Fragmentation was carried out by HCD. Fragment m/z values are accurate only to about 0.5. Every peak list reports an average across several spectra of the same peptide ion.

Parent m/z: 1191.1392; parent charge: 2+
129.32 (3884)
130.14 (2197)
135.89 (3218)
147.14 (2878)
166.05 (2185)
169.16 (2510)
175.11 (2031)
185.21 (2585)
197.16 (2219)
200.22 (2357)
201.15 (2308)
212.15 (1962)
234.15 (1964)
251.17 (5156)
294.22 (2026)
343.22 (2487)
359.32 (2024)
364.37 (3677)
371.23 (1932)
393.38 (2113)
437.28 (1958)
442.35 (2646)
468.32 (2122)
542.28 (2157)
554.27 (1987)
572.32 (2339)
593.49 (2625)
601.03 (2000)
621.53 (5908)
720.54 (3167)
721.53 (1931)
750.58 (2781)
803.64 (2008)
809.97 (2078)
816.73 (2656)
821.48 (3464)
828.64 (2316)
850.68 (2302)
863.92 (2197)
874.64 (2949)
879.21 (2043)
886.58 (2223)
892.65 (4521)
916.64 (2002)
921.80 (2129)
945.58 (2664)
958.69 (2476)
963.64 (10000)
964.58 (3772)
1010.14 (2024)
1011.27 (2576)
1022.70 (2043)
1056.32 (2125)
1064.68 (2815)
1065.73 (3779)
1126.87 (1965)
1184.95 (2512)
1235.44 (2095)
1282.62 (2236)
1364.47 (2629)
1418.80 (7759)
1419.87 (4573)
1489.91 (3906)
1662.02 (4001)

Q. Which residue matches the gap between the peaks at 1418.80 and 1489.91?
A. The separation is 71.11, consistent with alanine (A) at residue mass 71.04.

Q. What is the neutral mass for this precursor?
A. 2380.264 Da. Working: subtract the proton mass 1.00728 from the m/z, then multiply by 2.

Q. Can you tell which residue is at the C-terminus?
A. Lysine (K).

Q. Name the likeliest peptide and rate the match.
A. LHLGEAVTAAPTIGSNVEEVVFK (very strong, 99%)

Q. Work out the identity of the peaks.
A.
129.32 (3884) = y1-H2O
130.14 (2197) = ?
135.89 (3218) = ?
147.14 (2878) = y1
166.05 (2185) = ?
169.16 (2510) = ?
175.11 (2031) = ?
185.21 (2585) = ?
197.16 (2219) = ?
200.22 (2357) = ?
201.15 (2308) = ?
212.15 (1962) = ?
234.15 (1964) = ?
251.17 (5156) = b2
294.22 (2026) = y2
343.22 (2487) = ?
359.32 (2024) = ?
364.37 (3677) = b3
371.23 (1932) = ?
393.38 (2113) = y3
437.28 (1958) = ?
442.35 (2646) = ?
468.32 (2122) = ?
542.28 (2157) = ?
554.27 (1987) = ?
572.32 (2339) = ?
593.49 (2625) = a6
601.03 (2000) = ?
621.53 (5908) = y5 or b6
720.54 (3167) = b7
721.53 (1931) = b7 M+1
750.58 (2781) = y6
803.64 (2008) = b8-H2O
809.97 (2078) = ?
816.73 (2656) = b17 2+
821.48 (3464) = b8
828.64 (2316) = ?
850.68 (2302) = ?
863.92 (2197) = ?
874.64 (2949) = b9-H2O
879.21 (2043) = ?
886.58 (2223) = ?
892.65 (4521) = b9
916.64 (2002) = y18 2+
921.80 (2129) = ?
945.58 (2664) = b10-H2O or y8-H2O
958.69 (2476) = ?
963.64 (10000) = y8 or b10
964.58 (3772) = ?
1010.14 (2024) = ?
1011.27 (2576) = ?
1022.70 (2043) = ?
1056.32 (2125) = ?
1064.68 (2815) = ?
1065.73 (3779) = ?
1126.87 (1965) = ?
1184.95 (2512) = ?
1235.44 (2095) = ?
1282.62 (2236) = ?
1364.47 (2629) = ?
1418.80 (7759) = y13
1419.87 (4573) = y13 M+1
1489.91 (3906) = y14
1662.02 (4001) = y16